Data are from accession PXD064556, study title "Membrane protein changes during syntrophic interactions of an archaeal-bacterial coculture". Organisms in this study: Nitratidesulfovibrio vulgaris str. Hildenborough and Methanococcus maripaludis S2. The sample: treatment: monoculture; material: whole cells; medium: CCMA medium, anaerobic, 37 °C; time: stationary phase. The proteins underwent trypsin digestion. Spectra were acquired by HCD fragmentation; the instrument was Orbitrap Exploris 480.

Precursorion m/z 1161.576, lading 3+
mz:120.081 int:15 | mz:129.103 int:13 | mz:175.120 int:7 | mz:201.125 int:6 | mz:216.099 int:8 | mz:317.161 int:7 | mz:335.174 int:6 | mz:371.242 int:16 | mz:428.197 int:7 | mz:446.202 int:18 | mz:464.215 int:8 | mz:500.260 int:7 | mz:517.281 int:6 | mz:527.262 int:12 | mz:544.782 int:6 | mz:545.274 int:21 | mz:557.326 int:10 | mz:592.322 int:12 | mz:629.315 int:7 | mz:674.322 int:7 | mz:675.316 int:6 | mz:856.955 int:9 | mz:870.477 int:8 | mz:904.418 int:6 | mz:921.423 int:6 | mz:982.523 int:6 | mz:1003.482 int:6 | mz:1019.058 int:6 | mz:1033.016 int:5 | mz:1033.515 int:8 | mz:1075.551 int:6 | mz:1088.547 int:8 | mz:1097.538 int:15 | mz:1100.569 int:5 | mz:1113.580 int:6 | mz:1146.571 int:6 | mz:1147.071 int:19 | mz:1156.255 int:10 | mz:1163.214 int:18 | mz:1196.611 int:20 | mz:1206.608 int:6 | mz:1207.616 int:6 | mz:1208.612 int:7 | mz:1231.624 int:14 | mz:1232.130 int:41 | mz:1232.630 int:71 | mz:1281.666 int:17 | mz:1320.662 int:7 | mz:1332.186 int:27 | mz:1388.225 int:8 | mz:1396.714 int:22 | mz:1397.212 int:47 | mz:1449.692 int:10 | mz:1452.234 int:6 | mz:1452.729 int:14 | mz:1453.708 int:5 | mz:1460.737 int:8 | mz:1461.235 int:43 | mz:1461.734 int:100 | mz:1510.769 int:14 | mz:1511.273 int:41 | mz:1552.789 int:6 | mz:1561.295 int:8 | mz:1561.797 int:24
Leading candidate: AGSFTVEETVAVVETAEGEKEIMMMQKWPVR
Conf.: very likely
PTMs: none
Formula: C152H244N38O49S3
Backbone bonds with an ion: 10 of 30
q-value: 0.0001
Protein: A-type ATP synthase subunit A (atpA, Q6LYE7)
Position in protein: 164-194
Species: Methanococcus maripaludis
Neutral mass: 3481.706 Da
Stretches of unproven order: A1-S3, F4-T5, E7-V10, A11-V12, V13-I22, M24-K27, P29-V30
Fragment ions:
ion	m/z
b6-18	545.274
b5-18	446.202
y3	371.242
imm F	120.081
y21^2+	1231.624
y25-17^2+ isotope	1452.729
y4	557.326
b3	216.099
b5	464.215
y25^2+	1460.737
y9 2nd isotope	1208.612
b7-18	674.322
y1	175.120
y9 isotope	1207.616
y9	1206.608
b9-18	904.418
y8	1075.551
y19^2+	1146.571
b10-18	1003.482
y25-17^2+	1452.234